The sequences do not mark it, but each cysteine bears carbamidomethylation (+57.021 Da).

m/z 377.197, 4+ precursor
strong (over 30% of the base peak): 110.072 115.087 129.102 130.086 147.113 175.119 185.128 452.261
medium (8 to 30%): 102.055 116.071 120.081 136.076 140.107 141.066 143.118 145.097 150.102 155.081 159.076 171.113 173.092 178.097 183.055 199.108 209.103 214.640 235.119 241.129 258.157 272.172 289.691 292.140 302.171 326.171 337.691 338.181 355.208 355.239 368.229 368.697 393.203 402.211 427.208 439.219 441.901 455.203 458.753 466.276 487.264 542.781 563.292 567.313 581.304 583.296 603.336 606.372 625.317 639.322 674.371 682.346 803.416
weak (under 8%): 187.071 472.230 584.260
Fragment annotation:
  175.119 y1+
  338.181 y2+
  466.276 y3+
  603.336 y4+
  302.171 y4++
  674.371 y5+
  337.691 y5++
  803.416 y6+
  402.211 y6++
  458.753 y7++
  487.264 y8++
  258.157 b2+
  393.203 y6-H2O++
  542.781 y9-NH3++
  241.129 b2-NH3+
  102.055 immonium E
  110.072 immonium H
  136.076 immonium Y
First choice: TRM[Oxidation]QGLEAHKYR
Confidence: 0.99
Modified residues: oxidation on M3
Chemical formula: C63H104N22O19S
Bond coverage: 9 of 11
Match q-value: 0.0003
Protein match: Tricarboxylate transport protein, mitochondrial (SLC25A1, P53007)
Order taken from the database: T1-R2, M3-Q4

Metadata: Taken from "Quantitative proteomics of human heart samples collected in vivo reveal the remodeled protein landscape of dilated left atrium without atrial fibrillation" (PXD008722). Source species: Homo sapiens. Sample conditions: material: right atrium biopsy; clinical group: mitral valve regurgitation; fraction: 11. Enzyme: trypsin. The peptide ions were fragmented by HCD; the mass spectrometer was Q Exactive.